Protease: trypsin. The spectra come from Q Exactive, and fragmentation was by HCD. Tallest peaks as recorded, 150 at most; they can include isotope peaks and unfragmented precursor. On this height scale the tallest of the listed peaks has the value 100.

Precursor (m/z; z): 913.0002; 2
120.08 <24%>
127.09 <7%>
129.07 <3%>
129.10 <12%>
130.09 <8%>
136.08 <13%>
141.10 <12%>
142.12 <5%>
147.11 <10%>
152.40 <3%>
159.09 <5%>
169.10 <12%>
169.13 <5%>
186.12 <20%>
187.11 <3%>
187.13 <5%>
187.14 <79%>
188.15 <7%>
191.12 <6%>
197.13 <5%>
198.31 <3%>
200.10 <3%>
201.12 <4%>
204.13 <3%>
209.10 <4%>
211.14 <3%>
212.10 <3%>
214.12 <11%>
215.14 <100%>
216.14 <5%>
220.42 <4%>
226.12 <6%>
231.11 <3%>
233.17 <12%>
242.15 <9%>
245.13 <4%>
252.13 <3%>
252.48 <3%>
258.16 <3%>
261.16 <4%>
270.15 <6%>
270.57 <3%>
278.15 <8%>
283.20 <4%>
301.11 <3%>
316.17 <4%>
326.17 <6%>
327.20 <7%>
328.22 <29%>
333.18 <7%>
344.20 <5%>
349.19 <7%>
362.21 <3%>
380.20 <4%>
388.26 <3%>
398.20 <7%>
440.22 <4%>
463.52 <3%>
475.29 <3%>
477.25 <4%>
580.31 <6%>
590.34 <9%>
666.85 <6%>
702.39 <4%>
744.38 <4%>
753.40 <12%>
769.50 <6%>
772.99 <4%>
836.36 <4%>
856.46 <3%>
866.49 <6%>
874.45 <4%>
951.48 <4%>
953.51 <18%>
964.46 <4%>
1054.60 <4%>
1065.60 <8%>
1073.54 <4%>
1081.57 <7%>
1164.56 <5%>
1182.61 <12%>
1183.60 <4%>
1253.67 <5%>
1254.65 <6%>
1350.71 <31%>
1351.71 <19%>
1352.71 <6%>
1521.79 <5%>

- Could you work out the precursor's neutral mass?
  First m/z − 1.00728, then × 2: 1823.986 Da.

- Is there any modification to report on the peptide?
  Negative.

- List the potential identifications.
  1) TIIFPATQSIYLQAMK	99%

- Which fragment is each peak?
  215.14 -> b2, 187.14 -> a2, 1350.71 -> y12, 328.22 -> b3, 120.08 -> F immonium, 1351.71 -> y12 isotope, 953.51 -> y8, 136.08 -> Y immonium, 233.17 -> int. IF-CO, 1182.61 -> y10, 753.40 -> y6, 141.10 -> int. PA-CO, 129.10 -> y1-H2O, 169.10 -> int. PA, 147.11 -> y1, 590.34 -> y5, 242.15 -> int. LQ, 130.09 -> y1-NH3, 278.15 -> y2, 349.19 -> y3, 1081.57 -> y9, 188.15 -> a2 isotope, 398.20 -> int. PATQ, 270.15 -> int. PAT, 1352.71 -> y12 2nd isotope, 866.49 -> y7, 666.85 -> y12-H2O++, 1253.67 -> y11, 216.14 -> b2 isotope, 197.13 -> b2-H2O, 316.17 -> int. FPA, 1054.60 -> b10-H2O, 477.25 -> y4, 201.12 -> int. SI, 245.13 -> int. FP, 261.16 -> int. IF, 200.10 -> int. QA, 475.29 -> b4, 252.13 -> int. PAT-H2O

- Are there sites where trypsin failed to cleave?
  None were missed.

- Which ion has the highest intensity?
  Ion b2 is the peak at m/z 215.14: the first 2 residues (TI), charge 1+.

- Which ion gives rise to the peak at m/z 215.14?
  Ion b2 is the peak at m/z 215.14: the first 2 residues (TI), charge 1+.

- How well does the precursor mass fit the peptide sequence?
  Calc. m/z 913.0000, error +0.2 ppm.